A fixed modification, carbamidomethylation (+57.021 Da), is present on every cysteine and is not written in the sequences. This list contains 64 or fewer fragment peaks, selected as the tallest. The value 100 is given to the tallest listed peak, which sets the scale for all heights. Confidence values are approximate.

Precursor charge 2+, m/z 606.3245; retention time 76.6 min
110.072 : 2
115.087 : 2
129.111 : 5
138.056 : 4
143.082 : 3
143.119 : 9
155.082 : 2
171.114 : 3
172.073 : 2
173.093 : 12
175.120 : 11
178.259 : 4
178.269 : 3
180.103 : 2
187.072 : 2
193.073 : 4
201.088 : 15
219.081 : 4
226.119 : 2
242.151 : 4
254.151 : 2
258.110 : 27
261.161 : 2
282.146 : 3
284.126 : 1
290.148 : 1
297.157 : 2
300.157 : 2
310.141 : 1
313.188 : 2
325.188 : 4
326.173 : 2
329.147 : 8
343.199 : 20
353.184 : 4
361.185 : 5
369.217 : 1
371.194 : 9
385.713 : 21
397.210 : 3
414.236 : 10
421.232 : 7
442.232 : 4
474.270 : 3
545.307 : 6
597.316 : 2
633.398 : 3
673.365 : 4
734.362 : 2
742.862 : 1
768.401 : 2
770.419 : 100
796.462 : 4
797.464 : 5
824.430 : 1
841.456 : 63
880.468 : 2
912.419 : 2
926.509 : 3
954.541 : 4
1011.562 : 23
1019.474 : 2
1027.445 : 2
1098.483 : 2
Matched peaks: 143.119: GI-CO internal; 171.114: GI internal; 173.093: a2; 175.120: y1; 187.072: EG internal; 201.088: b2; 226.119: PQ internal; 242.151: GIA internal; 258.110: b3; 282.146: EGI-H2O internal; 290.148: y2; 297.157: APQ internal; 300.157: EGI internal; 313.188: QAL internal; 343.199: a4; 353.184: b4-H2O; 361.185: y3; 371.194: b4; 385.713: y7++; 414.236: a5; 421.232: y8++; 442.232: b5; 474.270: y4; 545.307: y5; 597.316: prec-H2O++; 673.365: y6; 770.419: y7; 824.430: y8-NH3; 841.456: y8; 954.541: y9; 1011.562: y10
Peptide candidates:
- AEGIAPQALADR	near certain
PTMs: none
Calculated monoisotopic mass: 1210.6306 Da
Error: +3.2 ppm
Cleavages seen: 10 of 11
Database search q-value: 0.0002
Protein match: Methionine--tRNA ligase (metS, Q2K896)
Position in protein: 64-75
Protein's organism: Rhizobium etli
Precursor neutral mass: 1210.634 Da

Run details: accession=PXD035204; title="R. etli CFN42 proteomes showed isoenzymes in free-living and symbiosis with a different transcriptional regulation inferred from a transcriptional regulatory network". The sample material stems from Rhizobium etli CFN 42. Cells lysed in urea/CHAPS, reduced, alkylated with IAA, ethanol-precipitated, lysines chemically acetylated, trypsin-digested, SDC removed; nano-LC-MS/MS on Orbitrap, MaxQuant label-free identification. Sample details: strain: CFN42; material: bacteroids from root nodules; setting: symbiosis with Phaseolus vulgaris; time: 18 days post-inoculation. The protease used was trypsin. Fragmentation was carried out by HCD, with LTQ as the instrument.